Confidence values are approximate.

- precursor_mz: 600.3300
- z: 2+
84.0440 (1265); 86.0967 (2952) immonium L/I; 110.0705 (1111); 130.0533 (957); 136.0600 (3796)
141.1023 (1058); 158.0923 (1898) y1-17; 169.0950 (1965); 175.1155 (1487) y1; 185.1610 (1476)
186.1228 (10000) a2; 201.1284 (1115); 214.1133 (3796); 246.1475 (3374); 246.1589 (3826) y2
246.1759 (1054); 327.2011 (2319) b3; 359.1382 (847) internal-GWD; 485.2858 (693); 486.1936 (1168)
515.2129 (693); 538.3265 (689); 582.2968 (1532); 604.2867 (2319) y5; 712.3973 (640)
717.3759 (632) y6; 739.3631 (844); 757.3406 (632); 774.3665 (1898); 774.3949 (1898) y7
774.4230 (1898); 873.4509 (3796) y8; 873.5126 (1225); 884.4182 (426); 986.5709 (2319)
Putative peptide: NVLVGLGWDAR (0.99)
Modifications: none; Chemical formula: C54H86N16O15; Bonds covered: 6 of 10; Observed mass: 1198.645 Da; Residues whose order the peaks leave open: N1-L3, G7-D9

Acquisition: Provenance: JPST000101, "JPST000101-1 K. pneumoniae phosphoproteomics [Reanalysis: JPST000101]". Sample: Klebsiella pneumoniae. Recorded for this sample: extract: phosphopeptide enrichment. The digestion used trypsin. Mass spectrometer: TripleTOF 5600.